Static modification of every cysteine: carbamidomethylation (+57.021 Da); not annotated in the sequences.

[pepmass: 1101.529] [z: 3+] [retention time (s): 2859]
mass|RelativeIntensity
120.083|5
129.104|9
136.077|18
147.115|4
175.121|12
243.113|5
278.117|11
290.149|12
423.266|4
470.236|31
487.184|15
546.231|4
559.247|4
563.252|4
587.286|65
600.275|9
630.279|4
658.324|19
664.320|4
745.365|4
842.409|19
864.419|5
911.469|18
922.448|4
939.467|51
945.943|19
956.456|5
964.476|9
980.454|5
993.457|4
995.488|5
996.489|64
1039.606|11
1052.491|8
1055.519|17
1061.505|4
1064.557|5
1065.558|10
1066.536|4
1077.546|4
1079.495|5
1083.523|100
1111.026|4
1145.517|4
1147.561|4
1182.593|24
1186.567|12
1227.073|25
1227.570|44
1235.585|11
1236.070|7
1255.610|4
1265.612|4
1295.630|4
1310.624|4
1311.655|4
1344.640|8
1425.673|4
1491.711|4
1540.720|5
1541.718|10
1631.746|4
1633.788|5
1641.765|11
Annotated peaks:
* 175.121 = y1 +R
* 290.149 = y2 +D
* 587.286 = y5 +PAE
* 658.324 = y6 +A
* 745.365 = y7 +S
* 939.467 = y9 +PP
* 470.236 = y9(2+)
* 996.489 = y10 +G
* 1083.523 = y11 +S
* 1182.593 = y12 +V
* 1425.673 = y14 +DQ
* 1540.720 = y15 +D
* 1641.765 = y16 +T
* 243.113 = b2 +NQ
* 487.184 = b4 +DE
* 600.275 = b5 +I
* 842.409 = b7 +NK
* 956.456 = b8 +N
* 1055.519 = b9 +V
* 1186.567 = b10 +M
* 1344.640 = b12 +SA
* 1491.711 = b13 +F
* 922.448 = y9-NH3
* 1052.491 = b19-NH3(2+)
* 120.083 = F immonium
Ranked matches:
#1 NQDEINKNVMSAFGLTDDQVSGPPSAPAEDR (high, 90%)
Modified residues: none; Elemental formula: C137H216N40O53S; Bond coverage: 21 of 30; Neutral mass: 3301.565 Da; Order taken from the database: N1-Q2, D3-E4, N6-K7, S11-A12, G14-L15, D18-Q19, P27-E29

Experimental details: The biological source of the sample is Homo sapiens. Frag. method: HCD.